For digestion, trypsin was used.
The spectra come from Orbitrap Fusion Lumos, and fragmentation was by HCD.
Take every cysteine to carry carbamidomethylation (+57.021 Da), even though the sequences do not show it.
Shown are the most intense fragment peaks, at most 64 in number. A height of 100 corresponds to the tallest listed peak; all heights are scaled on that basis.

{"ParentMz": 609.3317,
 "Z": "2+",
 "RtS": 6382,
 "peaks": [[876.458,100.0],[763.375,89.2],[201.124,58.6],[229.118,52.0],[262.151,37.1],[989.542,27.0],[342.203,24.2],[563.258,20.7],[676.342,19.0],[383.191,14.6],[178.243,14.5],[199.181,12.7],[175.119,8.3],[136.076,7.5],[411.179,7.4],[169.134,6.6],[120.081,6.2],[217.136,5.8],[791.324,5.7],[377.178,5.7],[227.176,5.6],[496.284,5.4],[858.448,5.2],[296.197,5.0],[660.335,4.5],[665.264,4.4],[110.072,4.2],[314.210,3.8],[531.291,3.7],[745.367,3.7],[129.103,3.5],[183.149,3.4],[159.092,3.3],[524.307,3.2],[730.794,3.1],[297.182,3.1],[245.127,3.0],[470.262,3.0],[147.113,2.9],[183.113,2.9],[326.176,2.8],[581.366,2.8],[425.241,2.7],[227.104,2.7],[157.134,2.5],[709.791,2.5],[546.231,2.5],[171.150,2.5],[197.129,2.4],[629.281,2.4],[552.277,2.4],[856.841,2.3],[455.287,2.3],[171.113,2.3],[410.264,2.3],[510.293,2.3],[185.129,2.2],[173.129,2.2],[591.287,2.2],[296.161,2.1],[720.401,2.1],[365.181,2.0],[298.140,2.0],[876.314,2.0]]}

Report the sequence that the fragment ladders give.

The precursor m/z of 609.3317 at charge 2+ translates to a neutral mass of 1216.649 Da.

y ladder, read from the C-terminal end, beginning with water plus a proton (19.018):
y1 175.119: +156.101 = R
y2 262.151: +87.032 = S
y3 377.178: +115.027 = D
y4 563.258: +186.080 = W
y5 676.342: +113.084 = L/I
y6 763.375: +87.033 = S
y7 876.458: +113.083 = L/I
y8 989.542: +113.084 = L/I
Final y -> MH+: 228.11 = perhaps D + L/I, or E + V (order unknown)

b ladder, starting at 1.007 for a proton, read from the N-terminus:
b2 229.118: +228.111 = perhaps D + L/I, or E + V, or M + P (order unknown)
b3 342.203: +113.085 = L/I
b4 455.287: +113.084 = L/I

Reading, N- to C-terminus: (228.111 Da)LLSLWDSR (unresolved stretches are given as masses). Mass does not tell L from I, so L stands for either.

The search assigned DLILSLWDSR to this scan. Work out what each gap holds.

228.111 Da is DL, whose residues add up to 228.111.
Peptide mass: 1216.645 Da (calculated).

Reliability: very strong
Matched peaks: imm W = 159.092 | y1 = 175.119 | LI-CO internal = 199.181 | a2 = 201.124 | LI internal = 227.176 | b2 = 229.118 | y2-NH3 = 245.127 | y2 = 262.151 | a3 = 314.210 | b3 = 342.203 | y3 = 377.178 | b4 = 455.287 | b5-H2O = 524.307 | y4-NH3 = 546.231 | y4 = 563.258 | y5 = 676.342 | y6-H2O = 745.367 | y6 = 763.375 | y7-H2O = 858.448 | y7 = 876.458 | y8 = 989.542